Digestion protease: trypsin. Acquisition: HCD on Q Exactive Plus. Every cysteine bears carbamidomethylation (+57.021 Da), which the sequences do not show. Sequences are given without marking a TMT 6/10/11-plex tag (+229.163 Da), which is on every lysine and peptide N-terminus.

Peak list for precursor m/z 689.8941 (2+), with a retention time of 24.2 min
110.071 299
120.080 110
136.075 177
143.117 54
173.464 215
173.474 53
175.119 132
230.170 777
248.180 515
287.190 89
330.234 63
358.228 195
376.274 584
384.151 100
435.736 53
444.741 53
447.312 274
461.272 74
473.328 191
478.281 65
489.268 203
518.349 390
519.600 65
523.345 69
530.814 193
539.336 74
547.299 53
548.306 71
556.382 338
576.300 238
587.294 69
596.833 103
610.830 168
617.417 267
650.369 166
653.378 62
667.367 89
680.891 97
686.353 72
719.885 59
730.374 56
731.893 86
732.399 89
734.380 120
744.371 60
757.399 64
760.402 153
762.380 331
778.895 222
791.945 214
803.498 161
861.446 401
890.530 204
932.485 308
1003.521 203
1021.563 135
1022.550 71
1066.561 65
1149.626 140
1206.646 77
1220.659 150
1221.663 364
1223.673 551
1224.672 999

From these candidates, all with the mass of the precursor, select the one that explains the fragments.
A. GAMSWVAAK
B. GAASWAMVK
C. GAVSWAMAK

The answer is A.

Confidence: 90%
Interpreted peaks: 230.170: whole tag; 287.190: b1; 330.234: a2; 358.228: b2; 376.274: y1; 447.312: y2; 461.272: a3; 489.268: b3; 518.349: y3; 548.306: a4; 576.300: b4; 617.417: y4; 680.891: parent-H2O^2; 734.380: a5; 744.371: b5-H2O; 762.380: b5; 803.498: y5; 861.446: b6; 890.530: y6; 932.485: b7; 1003.521: b8; 1021.563: y7